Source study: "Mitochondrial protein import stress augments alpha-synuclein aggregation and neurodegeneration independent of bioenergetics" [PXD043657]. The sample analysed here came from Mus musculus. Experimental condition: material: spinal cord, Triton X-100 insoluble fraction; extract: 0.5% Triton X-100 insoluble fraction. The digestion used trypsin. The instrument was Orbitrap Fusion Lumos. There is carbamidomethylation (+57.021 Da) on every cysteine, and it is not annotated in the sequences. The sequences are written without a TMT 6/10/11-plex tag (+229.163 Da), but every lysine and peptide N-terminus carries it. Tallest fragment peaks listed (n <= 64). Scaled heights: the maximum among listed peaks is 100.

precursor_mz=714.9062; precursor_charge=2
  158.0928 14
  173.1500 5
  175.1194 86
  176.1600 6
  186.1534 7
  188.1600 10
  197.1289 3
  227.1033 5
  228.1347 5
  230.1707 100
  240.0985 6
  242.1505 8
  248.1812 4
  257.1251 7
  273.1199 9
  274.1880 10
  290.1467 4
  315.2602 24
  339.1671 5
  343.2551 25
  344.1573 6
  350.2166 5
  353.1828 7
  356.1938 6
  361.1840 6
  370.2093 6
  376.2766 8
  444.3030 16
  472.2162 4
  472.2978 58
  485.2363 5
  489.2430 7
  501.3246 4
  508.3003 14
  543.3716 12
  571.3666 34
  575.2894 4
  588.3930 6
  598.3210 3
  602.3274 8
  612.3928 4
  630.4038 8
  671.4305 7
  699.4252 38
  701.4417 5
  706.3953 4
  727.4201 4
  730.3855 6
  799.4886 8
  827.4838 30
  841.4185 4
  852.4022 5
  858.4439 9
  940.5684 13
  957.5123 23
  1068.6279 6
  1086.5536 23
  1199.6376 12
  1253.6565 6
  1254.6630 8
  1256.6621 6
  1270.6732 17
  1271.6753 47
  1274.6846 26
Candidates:
1) LEVQQLQADR: 99%
Calculated mass: 1427.7935 Da
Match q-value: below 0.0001
Protein's organism: Mus musculus
Fragment assignments:
  158.0928 14 y1-NH3
  173.1500 5 ?
  175.1194 86 y1
  176.1600 6 ?
  186.1534 7 ?
  188.1600 10 ?
  197.1289 3 ?
  227.1033 5 ?
  228.1347 5 VQ internal
  230.1707 100 tag ion
  240.0985 6 ?
  242.1505 8 QL internal
  248.1812 4 ?
  257.1251 7 QQ internal
  273.1199 9 y2-NH3
  274.1880 10 ?
  290.1467 4 y2
  315.2602 24 a1
  339.1671 5 ?
  343.2551 25 b1
  344.1573 6 y3-NH3
  350.2166 5 ?
  353.1828 7 ?
  356.1938 6 VQQ internal
  361.1840 6 y3
  370.2093 6 QQL internal
  376.2766 8 ?
  444.3030 16 a2
  472.2162 4 y4-NH3
  472.2978 58 b2
  485.2363 5 EVQQ internal
  489.2430 7 y4
  501.3246 4 ?
  508.3003 14 ?
  543.3716 12 a3
  571.3666 34 b3
  575.2894 4 ?
  588.3930 6 ?
  598.3210 3 ?
  602.3274 8 y5
  612.3928 4 ?
  630.4038 8 ?
  671.4305 7 a4
  699.4252 38 b4
  701.4417 5 ?
  706.3953 4 prec-NH3++
  727.4201 4 ?
  730.3855 6 y6
  799.4886 8 a5
  827.4838 30 b5
  841.4185 4 y7-NH3
  852.4022 5 ?
  858.4439 9 y7
  940.5684 13 b6
  957.5123 23 y8
  1068.6279 6 b7
  1086.5536 23 y9
  1199.6376 12 ?
  1253.6565 6 ?
  1254.6630 8 ?
  1256.6621 6 ?
  1270.6732 17 ?
  1271.6753 47 ?
  1274.6846 26 ?